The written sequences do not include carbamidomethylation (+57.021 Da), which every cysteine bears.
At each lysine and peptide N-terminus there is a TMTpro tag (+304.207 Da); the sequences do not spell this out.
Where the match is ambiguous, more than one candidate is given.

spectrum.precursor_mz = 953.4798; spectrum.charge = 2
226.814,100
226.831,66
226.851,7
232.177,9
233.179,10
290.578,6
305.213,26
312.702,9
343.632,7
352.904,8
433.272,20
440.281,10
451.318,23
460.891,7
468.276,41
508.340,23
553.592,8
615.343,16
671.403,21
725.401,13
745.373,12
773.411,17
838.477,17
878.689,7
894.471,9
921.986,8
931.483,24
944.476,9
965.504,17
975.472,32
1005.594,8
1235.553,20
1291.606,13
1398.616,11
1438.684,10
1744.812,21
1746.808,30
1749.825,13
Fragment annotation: 451.318 is y1, 508.340 is y2, 671.403 is y3, 931.483 is y5, 1291.606 is y9, 1438.684 is y10, 468.276 is b1, 615.343 is b2, 773.411 is b4, 975.472 is b6, 1235.553 is b8, 1398.616 is b9, 440.281 is a1, 944.476 is precursor-H2O 2+, 305.213 is whole tag
Shortlist:
- YFGTSDMEYGK: 0.99
Mass error: -1.3 ppm | Matched intensity: 42% | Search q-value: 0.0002 | Residues whose order the peaks leave open: G3-T4, S5-D6, M7-E8

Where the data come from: enzyme=trypsin. MS/MS acquired on Orbitrap Fusion Lumos.